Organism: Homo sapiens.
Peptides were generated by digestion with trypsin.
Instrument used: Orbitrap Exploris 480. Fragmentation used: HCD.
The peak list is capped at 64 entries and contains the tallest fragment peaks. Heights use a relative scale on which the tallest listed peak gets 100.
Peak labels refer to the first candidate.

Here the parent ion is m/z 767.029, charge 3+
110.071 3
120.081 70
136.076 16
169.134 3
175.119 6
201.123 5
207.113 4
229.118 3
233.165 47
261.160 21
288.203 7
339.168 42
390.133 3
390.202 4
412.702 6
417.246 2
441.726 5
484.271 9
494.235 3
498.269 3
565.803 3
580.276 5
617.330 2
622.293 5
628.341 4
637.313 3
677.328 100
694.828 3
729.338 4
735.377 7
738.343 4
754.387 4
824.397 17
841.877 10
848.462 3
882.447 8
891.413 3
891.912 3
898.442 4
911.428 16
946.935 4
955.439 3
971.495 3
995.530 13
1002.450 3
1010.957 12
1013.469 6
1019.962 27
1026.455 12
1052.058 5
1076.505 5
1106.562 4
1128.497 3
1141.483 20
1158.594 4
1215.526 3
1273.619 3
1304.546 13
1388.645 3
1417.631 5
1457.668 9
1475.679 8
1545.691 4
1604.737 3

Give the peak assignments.
175.119 → y1 +R
288.203 → y2 +I
417.246 → y3 +E
580.276 → y4 +M[Dioxidation]
677.328 → y5 +P
339.168 → y5 2+
824.397 → y6 +F
412.702 → y6 2+
911.428 → y7 +S
1026.455 → y8 +D
1141.483 → y9 +D
1304.546 → y10 +Y
1417.631 → y11 +L
1545.691 → y12 +Q
841.877 → y13 2+ +H
891.413 → y14 2+ +V
955.439 → y15 2+ +Q
1019.962 → y16 2+ +E
1076.505 → y17 2+ +L
261.160 → b2 +FL
390.202 → b3 +E
617.330 → b5 +QV
754.387 → b6 +H
882.447 → b7 +Q
441.726 → b7 2+
995.530 → b8 +L
498.269 → b8 2+
1158.594 → b9 +Y
1273.619 → b10 +D
637.313 → b10 2+
1388.645 → b11 +D
694.828 → b11 2+
1475.679 → b12 +S
738.343 → b12 2+
946.935 → y15-NH3 2+
1010.957 → y16-H2O 2+
1457.668 → b12-H2O
729.338 → b12-H2O 2+
1604.737 → b13-H2O
233.165 → a2
390.133 → internal PM[Dioxidation]E
494.235 → internal EQVH
110.071 → Imm-H
120.081 → Imm-F
136.076 → Imm-Y
891.912 → y14 2+ 13C

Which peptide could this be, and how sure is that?
1. FLEQVHQLYDDSFPM[Dioxidation]EIR [90%]

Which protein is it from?
Signal transducer and activator of transcription 1-alpha/beta (STAT1, P42224), residues 14 to 31.

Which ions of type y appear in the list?
y1, y2, y3, y4, y5, y6, y7, y8, y9, y10, y11, y12, y13, y14, y15, y16 and y17.

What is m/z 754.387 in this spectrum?
The ion at m/z 754.387 is b6, corresponding to the first 6 residues (FLEQVH), charge 1+.